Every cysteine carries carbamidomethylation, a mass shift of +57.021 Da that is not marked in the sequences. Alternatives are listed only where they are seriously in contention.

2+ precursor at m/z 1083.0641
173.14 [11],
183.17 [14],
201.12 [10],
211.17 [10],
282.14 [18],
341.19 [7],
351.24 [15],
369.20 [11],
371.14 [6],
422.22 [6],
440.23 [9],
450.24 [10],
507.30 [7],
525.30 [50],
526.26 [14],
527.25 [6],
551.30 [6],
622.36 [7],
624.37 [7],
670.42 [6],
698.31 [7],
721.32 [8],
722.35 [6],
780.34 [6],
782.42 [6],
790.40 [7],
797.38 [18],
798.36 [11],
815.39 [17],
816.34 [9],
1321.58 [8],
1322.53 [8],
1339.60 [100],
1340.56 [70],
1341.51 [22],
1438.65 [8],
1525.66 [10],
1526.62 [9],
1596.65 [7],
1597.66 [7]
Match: unidentified

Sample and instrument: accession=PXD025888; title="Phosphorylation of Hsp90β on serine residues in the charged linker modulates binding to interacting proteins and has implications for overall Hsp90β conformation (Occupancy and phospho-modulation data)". Sample species: Homo sapiens. MS instrument: Orbitrap Fusion. Expect fragment mass errors of up to 0.5 m/z.